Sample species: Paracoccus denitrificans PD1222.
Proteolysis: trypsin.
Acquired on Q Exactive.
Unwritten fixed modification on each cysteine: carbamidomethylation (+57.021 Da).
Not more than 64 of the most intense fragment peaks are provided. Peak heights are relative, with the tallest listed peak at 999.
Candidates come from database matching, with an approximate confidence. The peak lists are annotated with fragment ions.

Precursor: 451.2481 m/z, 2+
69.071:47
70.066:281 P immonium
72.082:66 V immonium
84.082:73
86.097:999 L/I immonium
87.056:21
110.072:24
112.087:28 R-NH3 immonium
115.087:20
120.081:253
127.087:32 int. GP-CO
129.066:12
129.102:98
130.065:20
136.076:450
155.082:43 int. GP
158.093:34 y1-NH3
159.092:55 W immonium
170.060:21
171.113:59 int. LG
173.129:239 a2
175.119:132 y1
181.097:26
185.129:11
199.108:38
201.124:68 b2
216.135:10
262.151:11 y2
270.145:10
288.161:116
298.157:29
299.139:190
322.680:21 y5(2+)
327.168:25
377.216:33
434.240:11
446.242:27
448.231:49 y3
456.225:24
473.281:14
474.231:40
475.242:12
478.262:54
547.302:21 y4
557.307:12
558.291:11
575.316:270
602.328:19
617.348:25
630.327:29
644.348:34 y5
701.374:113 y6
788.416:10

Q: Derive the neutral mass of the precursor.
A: That works out to 900.482 Da: (m/z − 1.00728) × 2.

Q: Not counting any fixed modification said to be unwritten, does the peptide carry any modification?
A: No, there is none to report.

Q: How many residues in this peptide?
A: Residue count: 8.

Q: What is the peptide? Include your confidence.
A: SLGPVWSR [0.99]

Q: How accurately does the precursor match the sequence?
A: Using the theoretical m/z of 451.2482, one obtains an error of -0.1 ppm.

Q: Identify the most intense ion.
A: Peak m/z 86.097 -> L/I immonium: the immonium ion of leucine or isoleucine.